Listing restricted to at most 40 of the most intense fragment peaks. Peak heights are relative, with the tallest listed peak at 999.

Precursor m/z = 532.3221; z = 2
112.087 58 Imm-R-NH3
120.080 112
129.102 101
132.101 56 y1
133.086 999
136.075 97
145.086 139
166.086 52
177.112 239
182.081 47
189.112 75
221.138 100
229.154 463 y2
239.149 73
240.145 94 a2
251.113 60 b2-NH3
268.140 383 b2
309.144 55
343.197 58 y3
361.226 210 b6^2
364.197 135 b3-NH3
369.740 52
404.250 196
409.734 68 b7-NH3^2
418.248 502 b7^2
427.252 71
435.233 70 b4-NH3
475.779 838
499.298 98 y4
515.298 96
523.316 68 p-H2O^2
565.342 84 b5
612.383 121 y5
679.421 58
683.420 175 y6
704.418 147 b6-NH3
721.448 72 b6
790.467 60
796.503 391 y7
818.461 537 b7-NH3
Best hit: (pyro)-QRLALRNPL
Match probability: 0.99
Lower-ranked matches: none in contention
Molecular formula: C47H82N16O12
Monoisotopic mass: 1062.6298 Da
Cleavages seen: 7 of 8
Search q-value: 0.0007
Source protein: Islet cell autoantigen 1 (ICA1, Q05084)
Stretches of unproven order: Q1-R2

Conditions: The sample material stems from Homo sapiens. W6/32 immunoprecipitation of MHC class I from CHAPS lysates, TFA elution, split onto C18 Sep-Pak with 5/20/35/50% ACN or sequential elution, C18 desalting; nanoLC (EASY-nLC 1200, C18-AQ, 44 min) on Orbitrap Exploris 480 / Q Exactive, DDA. Conditions of this sample: strain: LP-1; material: cell line MHC class I immunopeptides; extract: 50% acetonitrile C18 elution. Was there a digestion step? No, the peptides were measured without protease treatment. Ions fragmented via HCD.